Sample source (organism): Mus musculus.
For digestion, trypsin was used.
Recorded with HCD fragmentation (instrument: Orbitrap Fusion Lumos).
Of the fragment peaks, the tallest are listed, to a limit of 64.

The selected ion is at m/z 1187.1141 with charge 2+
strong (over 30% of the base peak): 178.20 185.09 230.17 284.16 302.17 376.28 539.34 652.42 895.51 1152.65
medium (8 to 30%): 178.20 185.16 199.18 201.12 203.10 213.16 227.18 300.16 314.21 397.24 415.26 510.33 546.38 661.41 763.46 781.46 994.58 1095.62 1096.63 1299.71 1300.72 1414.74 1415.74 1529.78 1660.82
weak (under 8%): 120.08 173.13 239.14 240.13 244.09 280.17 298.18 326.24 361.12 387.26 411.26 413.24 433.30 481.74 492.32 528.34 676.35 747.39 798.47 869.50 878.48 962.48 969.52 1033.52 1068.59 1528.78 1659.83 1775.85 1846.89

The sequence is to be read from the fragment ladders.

A neutral mass of 2372.214 Da follows from the precursor at m/z 1187.1141 with charge 2+.

y-ion series, C-terminus onward, starting at 19.018 (water plus a proton):
y1 376.28: +357.26 = K(+229.16)
y2 539.34: +163.06 = Y
y3 652.42: +113.08 = L/I
y4 781.46: +129.04 = E
y5 895.51: +114.05 = N
y6 994.58: +99.07 = V
y7 1095.62: +101.04 = T
y8 1152.65: +57.03 = G
y9 1299.71: +147.06 = F
y10 1414.74: +115.03 = D
y11 1528.78: +114.04 = N
y12 1659.83: +131.05 = M
Remainder from the last y ion to MH+: 713.39 = a gap of unknown composition

Take a proton (1.007) as the start and read the b series from the N-terminus:
b2 203.10: +202.09 = perhaps A + M, or T + T (order unknown)
b3 302.17: +99.07 = V
b4 415.26: +113.09 = L/I
b5 528.34: +113.08 = L/I

From b 528.34, y 1659.83 and the neutral mass: 186.06 = perhaps A + D, or E + G (order unknown)

Combined: [202.09 Da]VLL[186.06 Da]MNDFGTVNELYK(tmt). These steps give only the mass of each gap. Leu and Ile weigh the same, so both are written L.

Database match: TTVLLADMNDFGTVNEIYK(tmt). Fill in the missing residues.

202.09: TT, 202.095 by calculation
186.06: AD, 186.064 by calculation
Peptide mass: 2372.214 Da (calculated).

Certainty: very high, 99%
Explained peaks: 376.28 is y1 | 539.34 is y2 | 652.42 is y3 | 781.46 is y4 | 895.51 is y5 | 994.58 is y6 | 1095.62 is y7 | 1152.65 is y8 | 1299.71 is y9 | 1414.74 is y10 | 1528.78 is y11 | 1659.83 is y12 | 203.10 is b2 | 302.17 is b3 | 415.26 is b4 | 528.34 is b5 | 763.46 is y4-H2O | 878.48 is y5-NH3 | 185.09 is b2-H2O | 284.16 is b3-H2O | 397.24 is b4-H2O | 510.33 is b5-H2O | 387.26 is a4 | 173.13 is TV-CO internal | 185.16 is VL-CO internal | 199.18 is LL-CO internal | 201.12 is TV internal | 213.16 is VL internal | 227.18 is LL internal | 244.09 is NE internal | 300.16 is LAD internal | 314.21 is TVL internal | 326.24 is VLL internal | 361.12 is DMN internal | 413.24 is LLAD internal | 120.08 is imm(F) | 230.17 is intact tag | 1300.72 is y9 M+1 | 1415.74 is y10 M+1 | 1660.82 is y12 M+1